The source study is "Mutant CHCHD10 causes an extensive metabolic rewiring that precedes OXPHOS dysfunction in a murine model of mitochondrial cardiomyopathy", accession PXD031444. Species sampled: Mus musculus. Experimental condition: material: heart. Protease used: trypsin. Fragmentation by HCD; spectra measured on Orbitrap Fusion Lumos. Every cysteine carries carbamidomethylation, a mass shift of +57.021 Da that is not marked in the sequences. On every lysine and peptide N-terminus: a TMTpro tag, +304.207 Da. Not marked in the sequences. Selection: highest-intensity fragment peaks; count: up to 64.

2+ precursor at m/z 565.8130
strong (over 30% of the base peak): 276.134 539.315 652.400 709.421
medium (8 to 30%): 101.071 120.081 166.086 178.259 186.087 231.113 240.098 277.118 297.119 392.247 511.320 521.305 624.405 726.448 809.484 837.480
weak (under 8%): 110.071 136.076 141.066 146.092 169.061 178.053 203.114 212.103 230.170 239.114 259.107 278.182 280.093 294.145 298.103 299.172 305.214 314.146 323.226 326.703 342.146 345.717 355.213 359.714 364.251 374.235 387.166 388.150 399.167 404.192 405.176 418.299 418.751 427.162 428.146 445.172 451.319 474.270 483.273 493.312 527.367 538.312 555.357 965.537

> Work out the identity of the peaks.
101.071 Imm-Q | 120.081 Imm-F | 166.086 y1 | 186.087 internal GQ | 276.134 y2-18 | 277.118 y2-17 | 294.145 y2 | 299.172 internal IGQ | 305.214 tag ion | 314.146 internal GQQ | 364.251 a1 | 392.247 b1 | 404.192 y3-18 | 405.176 y3-17 | 511.320 a2 | 521.305 b2-18 | 539.315 b2 | 624.405 a3 | 652.400 b3 | 709.421 b4 | 809.484 a5 | 837.480 b5 | 965.537 b6

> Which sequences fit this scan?
SFIGQQF - 99%

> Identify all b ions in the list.
b1, b2, b3, b4, b5 and b6.